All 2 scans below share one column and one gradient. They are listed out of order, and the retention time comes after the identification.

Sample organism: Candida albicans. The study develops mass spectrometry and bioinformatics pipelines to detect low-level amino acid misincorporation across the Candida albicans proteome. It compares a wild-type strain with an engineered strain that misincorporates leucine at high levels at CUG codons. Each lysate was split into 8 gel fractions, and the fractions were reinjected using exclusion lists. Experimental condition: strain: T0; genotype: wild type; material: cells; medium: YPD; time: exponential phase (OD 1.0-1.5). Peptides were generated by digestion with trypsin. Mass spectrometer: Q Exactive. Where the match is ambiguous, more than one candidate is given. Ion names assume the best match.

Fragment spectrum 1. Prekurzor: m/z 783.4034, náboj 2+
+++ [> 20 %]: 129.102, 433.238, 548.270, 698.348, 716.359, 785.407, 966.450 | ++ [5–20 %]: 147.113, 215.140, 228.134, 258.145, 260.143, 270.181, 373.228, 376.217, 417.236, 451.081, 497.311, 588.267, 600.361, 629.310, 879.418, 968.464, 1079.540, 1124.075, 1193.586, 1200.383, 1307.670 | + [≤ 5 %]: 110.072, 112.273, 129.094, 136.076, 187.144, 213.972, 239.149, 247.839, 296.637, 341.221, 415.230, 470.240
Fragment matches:
m/z 147.113: y1
m/z 376.217: y3
m/z 433.238: y4
m/z 548.270: y5
m/z 716.359: y7
m/z 879.418: y8
m/z 966.450: y9
m/z 1079.540: y10
m/z 1193.586: y11
m/z 260.143: b2
m/z 373.228: b3
m/z 600.361: b5
m/z 129.102: y1-H2O
m/z 258.145: y2-NH3
m/z 415.230: y4-H2O
m/z 698.348: y7-H2O
m/z 470.240: b4-NH3
m/z 228.134: internal LN
m/z 341.221: internal LNI
m/z 136.076: imm. Y
Leading candidate: MKLNISYPAN(deam)GTQK (secure)
Elution time: 37.3 minutes

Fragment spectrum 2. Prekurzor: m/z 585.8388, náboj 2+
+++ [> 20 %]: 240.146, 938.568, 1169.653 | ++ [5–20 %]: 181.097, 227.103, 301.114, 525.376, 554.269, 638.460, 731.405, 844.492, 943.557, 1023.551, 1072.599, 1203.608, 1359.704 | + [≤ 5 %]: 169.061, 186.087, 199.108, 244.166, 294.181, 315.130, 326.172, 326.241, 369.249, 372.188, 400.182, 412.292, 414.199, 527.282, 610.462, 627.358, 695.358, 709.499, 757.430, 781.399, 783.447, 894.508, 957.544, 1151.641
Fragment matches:
m/z 412.292: b4
m/z 525.376: b5
m/z 638.460: b6
m/z 709.499: b7
m/z 938.568: b9
m/z 610.462: a6
Leading candidate: AKLVLIANDVD (secure)
Elution time: 46.4 minutes